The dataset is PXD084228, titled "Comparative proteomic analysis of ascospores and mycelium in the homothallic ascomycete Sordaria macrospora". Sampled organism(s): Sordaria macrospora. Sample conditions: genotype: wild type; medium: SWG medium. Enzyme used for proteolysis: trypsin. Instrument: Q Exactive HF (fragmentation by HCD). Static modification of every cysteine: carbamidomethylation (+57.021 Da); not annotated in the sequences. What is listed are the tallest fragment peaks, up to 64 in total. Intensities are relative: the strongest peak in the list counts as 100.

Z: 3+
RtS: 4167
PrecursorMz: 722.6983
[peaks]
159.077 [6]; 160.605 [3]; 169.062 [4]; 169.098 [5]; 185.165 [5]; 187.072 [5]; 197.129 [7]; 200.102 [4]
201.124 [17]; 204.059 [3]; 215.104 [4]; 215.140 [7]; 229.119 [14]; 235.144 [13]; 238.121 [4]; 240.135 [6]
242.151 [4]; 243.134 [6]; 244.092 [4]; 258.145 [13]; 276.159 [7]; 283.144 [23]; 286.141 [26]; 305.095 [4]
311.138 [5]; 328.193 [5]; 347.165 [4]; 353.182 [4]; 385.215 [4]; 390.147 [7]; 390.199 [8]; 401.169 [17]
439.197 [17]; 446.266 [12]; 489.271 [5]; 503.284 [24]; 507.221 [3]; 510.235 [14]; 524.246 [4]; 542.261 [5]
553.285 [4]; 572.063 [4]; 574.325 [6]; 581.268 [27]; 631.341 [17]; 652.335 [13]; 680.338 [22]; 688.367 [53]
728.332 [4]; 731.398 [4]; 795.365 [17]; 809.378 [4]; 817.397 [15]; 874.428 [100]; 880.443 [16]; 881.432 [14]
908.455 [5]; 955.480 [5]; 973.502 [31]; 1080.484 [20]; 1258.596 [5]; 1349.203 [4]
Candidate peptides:
1. YFQAAVDLGDIVGEGGAGGLEK, 0.99
Modifications: none; Molecular formula: C96H148N24O33; Intensity explained: 76%; Bond coverage: 17 of 21; Source protein: CN hydrolase domain-containing protein (SMACR_04139, A0A8S8ZP07); Location: 75-96; Protein's organism: Sordaria macrospora
Fragment matches:
y10: 874.428
y8: 688.367
y11: 973.502
b5: 581.268
AVD internal: 286.141
y5: 503.284
a2: 283.144
b6: 680.338
b10: 1080.484
b3: 439.197
DL-CO internal: 201.124
DLGD internal: 401.169
y7: 631.341
b7: 795.365
y9: 817.397
DL internal: 229.119
b4: 510.235
y2-H2O: 258.145
y4: 446.266
LE-CO internal: 215.140
y2: 276.159
LE internal: 243.134
y6: 574.325
GE-CO internal: 159.077
GE internal: 187.072
b2: 311.138
y11-H2O: 955.480
b8: 908.455
GEG internal: 244.092
QA internal: 200.102
AAV internal: 242.151
VD internal: 215.104
GE-H2O internal: 169.062